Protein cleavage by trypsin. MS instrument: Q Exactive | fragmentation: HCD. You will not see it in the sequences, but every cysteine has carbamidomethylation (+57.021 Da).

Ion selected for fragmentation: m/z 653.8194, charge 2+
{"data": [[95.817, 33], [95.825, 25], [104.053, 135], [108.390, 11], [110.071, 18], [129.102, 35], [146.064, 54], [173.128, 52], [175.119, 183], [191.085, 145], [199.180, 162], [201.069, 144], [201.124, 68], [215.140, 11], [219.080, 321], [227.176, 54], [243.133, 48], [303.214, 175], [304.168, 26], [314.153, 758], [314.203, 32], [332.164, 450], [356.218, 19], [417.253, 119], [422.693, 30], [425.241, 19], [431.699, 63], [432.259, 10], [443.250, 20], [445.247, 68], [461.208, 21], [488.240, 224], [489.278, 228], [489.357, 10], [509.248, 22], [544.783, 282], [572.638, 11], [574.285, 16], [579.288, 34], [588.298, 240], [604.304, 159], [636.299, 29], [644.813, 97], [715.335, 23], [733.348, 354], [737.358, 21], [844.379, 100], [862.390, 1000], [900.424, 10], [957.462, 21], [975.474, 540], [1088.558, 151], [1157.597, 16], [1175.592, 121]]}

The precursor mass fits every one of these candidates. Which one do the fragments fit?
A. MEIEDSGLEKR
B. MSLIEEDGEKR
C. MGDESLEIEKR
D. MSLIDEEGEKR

It is B, MSLIEEDGEKR.

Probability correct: 0.99
Ion assignments: immonium M (104.053); int(SL-CO) (173.128); y1 (175.119); a2 (191.085); int(LI-CO) (199.180); b2-H2O (201.069); int(SL) (201.124); int(IE-CO) (215.140); b2 (219.080); int(LI) (227.176); int(IE) (243.133); y2 (303.214); a3 (304.168); b3-H2O (314.153); b3 (332.164); int(LIE) (356.218); a4 (417.253); y7-H2O++ (422.693); y7++ (431.699); y3 (432.259); int(SLIE) (443.250); b4 (445.247); y8++ (488.240); y4 (489.278); y9++ (544.783); b5 (574.285); y10-H2O++ (579.288); y10++ (588.298); y5 (604.304); p-H2O++ (644.813); y6-H2O (715.335); y6 (733.348); y7-H2O (844.379); y7 (862.390); y8-H2O (957.462); y8 (975.474); y9 (1088.558); y10 (1175.592)